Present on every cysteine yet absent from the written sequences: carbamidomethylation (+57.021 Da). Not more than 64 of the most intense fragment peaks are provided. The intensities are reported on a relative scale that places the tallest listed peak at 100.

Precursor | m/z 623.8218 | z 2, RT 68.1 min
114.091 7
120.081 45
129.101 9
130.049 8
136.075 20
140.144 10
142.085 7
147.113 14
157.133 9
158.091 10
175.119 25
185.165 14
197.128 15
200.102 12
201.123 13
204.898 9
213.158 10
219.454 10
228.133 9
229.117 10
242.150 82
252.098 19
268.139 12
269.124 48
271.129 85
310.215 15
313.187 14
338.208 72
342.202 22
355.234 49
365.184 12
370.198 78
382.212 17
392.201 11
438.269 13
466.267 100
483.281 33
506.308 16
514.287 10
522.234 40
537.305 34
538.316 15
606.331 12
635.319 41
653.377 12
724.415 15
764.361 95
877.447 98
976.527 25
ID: [Formyl]-IEVIEIMTDR
Match confidence: 90%
Not ruled out: n/a
PTMs: formylation on the N-terminus
Chemical formula: C53H91N13O19S
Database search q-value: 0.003
Observed mass: 1245.629 Da
Peak annotations: y1 175.12, y4 522.23, y5 635.32, y6 764.36, y7 877.45, b1 142.09, b2 271.13, b3 370.20, b4 483.28, y1-17 158.09, a1 114.09, a3 342.20, internal-VI-28 185.17, internal-EV-28 201.12, internal-VI 213.16, internal-EV 229.12

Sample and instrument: The sample material stems from Homo sapiens. Peptides were generated by digestion with trypsin. Fragmentation: HCD; instrument: Orbitrap Fusion Lumos.